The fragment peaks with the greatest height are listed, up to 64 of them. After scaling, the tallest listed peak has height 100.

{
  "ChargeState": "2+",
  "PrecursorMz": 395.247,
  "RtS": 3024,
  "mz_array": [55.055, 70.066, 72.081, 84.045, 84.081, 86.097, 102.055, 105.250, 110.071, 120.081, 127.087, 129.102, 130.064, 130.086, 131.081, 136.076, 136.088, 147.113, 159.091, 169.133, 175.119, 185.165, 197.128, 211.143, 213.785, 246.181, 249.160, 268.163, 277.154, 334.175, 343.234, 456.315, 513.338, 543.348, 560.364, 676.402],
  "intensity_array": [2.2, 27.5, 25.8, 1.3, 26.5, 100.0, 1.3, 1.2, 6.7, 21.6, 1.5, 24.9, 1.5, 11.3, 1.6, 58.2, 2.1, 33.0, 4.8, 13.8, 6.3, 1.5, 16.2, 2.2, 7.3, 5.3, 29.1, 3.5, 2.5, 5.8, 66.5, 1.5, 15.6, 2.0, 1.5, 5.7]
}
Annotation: 147.113: y1 | 246.181: y2 | 343.234: y3 | 456.315: y4 | 513.338: y5 | 676.402: y6 | 277.154: b2 | 334.175: b3 | 129.102: y1-H2O | 130.086: y1-NH3 | 249.160: a2 | 169.133: internal PV-CO | 197.128: internal PV | 211.143: internal IP | 268.163: internal GIP | 70.066: P immonium | 72.081: V immonium | 84.081: K-NH3 immonium | 86.097: L/I immonium | 136.076: Y immonium
Possible peptides:
  LYGIPVK (confidence 99%)
Formula: C39H64N8O9
Calculated mass: 788.4796 Da
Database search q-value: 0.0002
Source protein: Nicotinate phosphoribosyltransferase (DPMN_046830, A0A9D4D8H3)
Residues: 204-210
Organism: Dreissena polymorpha
Order taken from the database: none

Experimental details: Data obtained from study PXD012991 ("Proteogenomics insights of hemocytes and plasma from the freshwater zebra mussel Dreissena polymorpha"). In terms of species, the sample is from Dreissena polymorpha. Proteins run briefly into SDS-PAGE, excised as a single band, trypsin digested; peptides analysed by LC-MS/MS on a Q Exactive HF. The protease here was trypsin.